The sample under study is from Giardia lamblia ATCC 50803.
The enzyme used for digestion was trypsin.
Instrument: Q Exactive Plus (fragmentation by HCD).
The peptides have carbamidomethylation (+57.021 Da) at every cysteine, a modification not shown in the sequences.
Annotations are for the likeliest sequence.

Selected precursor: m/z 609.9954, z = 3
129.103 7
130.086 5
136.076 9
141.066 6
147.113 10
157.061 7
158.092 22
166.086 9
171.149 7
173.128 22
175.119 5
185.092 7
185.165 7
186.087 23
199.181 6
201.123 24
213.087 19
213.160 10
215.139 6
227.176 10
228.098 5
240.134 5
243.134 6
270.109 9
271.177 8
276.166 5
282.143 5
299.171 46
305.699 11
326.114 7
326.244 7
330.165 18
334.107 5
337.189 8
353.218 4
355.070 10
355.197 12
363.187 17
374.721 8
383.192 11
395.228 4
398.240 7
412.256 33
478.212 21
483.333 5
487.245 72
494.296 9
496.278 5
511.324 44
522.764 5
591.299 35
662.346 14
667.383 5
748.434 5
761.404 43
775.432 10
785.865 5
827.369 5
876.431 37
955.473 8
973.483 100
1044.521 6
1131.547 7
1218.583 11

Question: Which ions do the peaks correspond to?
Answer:
ion	m/z
y1-H2O+	129.103
y1-NH3+	130.086
y1+	147.113
a2+	158.092
int. PD-CO	185.092
int. LV-CO	185.165
b2+	186.087
int. LL-CO	199.181
int. PD	213.087
int. LV	213.160
int. LL	227.176
int. PDG	270.109
a3+	271.177
b3-NH3+	282.143
b3+	299.171
int. LLV	326.244
y3+	363.187
int. PDGI	383.192
b4-NH3+	395.228
b4+	412.256
y4+	478.212
y9++	487.245
b5-NH3+	494.296
int. PDGII	496.278
b5+	511.324
y10++	522.764
y5+	591.299
y7+	761.404
y8+	876.431
y9-H2O+	955.473
y9+	973.483
y10+	1044.521
y11+	1131.547
y12+	1218.583

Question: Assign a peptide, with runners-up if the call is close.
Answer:
#1 NALLVVSSAPDGIIDSEK, 99%

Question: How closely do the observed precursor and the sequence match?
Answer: The error is +1.0 ppm relative to the theoretical m/z of 609.9948.

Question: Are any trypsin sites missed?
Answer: Missed sites: 0.